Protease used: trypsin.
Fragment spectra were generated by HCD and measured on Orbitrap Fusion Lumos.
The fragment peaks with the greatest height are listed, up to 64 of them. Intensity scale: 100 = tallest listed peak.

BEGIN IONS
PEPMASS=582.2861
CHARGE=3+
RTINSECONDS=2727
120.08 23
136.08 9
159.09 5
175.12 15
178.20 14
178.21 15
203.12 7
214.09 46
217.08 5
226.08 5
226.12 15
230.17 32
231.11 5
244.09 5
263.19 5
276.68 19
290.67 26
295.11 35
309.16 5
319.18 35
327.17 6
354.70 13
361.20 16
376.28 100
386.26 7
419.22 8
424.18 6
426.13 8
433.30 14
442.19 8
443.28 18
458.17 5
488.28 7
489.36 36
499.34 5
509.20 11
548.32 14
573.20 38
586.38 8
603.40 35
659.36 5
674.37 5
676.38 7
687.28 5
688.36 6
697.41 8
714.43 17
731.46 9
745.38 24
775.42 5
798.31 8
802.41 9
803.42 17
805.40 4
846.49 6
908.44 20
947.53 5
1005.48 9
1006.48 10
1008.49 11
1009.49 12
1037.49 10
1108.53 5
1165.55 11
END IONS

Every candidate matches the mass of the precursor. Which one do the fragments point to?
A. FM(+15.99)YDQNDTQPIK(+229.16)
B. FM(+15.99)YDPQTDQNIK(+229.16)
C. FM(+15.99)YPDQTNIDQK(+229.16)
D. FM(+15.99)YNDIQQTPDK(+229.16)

B, peptide FM(+15.99)YDPQTDQNIK(+229.16).

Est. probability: 99%
Peak assignments:
- y1, 376.28
- y2, 489.36
- y3, 603.40
- y4, 731.46
- y5, 846.49
- y6, 947.53
- b2, 295.11
- b3, 458.17
- b4, 573.20
- b6, 798.31
- y3-NH3, 586.38
- y4-NH3, 714.43
- b2-CH4SO, 231.11
- b4-CH4SO, 509.20
- PQT-H2O internal, 309.16
- PQT internal, 327.17
- M(+15.99)YD internal, 426.13
- DPQT internal, 442.19
- Imm-F, 120.08
- Imm-Y, 136.08
- intact tag, 230.17